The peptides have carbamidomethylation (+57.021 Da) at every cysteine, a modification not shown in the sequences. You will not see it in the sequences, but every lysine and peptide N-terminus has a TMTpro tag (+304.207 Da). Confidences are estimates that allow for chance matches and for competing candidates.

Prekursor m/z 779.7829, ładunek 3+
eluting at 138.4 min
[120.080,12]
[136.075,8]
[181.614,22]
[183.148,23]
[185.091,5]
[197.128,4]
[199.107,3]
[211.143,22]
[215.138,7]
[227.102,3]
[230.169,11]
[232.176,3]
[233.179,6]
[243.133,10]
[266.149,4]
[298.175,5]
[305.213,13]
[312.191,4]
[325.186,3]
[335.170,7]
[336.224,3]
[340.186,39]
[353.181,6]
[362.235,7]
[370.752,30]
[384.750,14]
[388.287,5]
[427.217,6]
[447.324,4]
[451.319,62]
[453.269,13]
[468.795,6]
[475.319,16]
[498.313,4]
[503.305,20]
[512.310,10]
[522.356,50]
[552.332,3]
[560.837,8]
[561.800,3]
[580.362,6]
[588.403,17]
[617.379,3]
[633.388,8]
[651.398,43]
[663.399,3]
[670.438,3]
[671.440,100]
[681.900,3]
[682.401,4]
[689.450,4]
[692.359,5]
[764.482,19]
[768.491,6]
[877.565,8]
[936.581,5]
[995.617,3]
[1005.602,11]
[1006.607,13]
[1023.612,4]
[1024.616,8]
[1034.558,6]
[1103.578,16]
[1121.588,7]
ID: GLLT[+79.9663]PPASPLELLEAK
Chance of being right: 99%
Modified residues: phosphorylation on T4
Elemental formula: C92[13C]14H180N19[15N]4O32P
Calculated mass: 2336.3253 Da
Precursor error: +0.7 ppm
Share of listed intensity explained: 69%
Bond coverage: 11 of 15
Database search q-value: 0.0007
Protein: Krueppel-like factor 2 (KLF2, Q9Y5W3)
Protein's organism: Homo sapiens
Measured neutral mass: 2336.327 Da
Peak annotations: 671.440 -> b4-H3PO4 | 451.319 -> y1 | 522.356 -> y2 | 651.398 -> y3 | 340.186 -> internal-PLE | 183.148 -> internal-PL-CO | 211.143 -> internal-PL | 764.482 -> y4 | 588.403 -> b3 | 1103.578 -> b8-H2O | 475.319 -> b2 | 305.213 -> intact tag | 453.269 -> internal-PLEL | 1006.607 -> y6 | 243.133 -> internal-LE | 633.388 -> y3-H2O | 877.565 -> y5 | 1121.588 -> b8 | 362.235 -> b1 | 215.138 -> internal-LE-CO | 768.491 -> b5-H3PO4 | 427.217 -> internal-SPLE | 353.181 -> internal-PPAS | 1034.558 -> b7 | 936.581 -> b7-H3PO4 | 185.091 -> internal-SP | 298.175 -> internal-SPL | 1023.612 -> b8-H3PO4 | 266.149 -> internal-PPA | 447.324 -> a2

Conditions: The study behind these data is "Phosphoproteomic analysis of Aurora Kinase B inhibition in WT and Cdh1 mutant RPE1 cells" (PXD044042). The sample derives from Homo sapiens. The sample: strain: RPE1; material: cells; tmt mix: wild type and Cdh1 mutant, barasertib and untreated. The peptides result from digestion with trypsin. Mass spectrometer Orbitrap Eclipse, fragmentation HCD.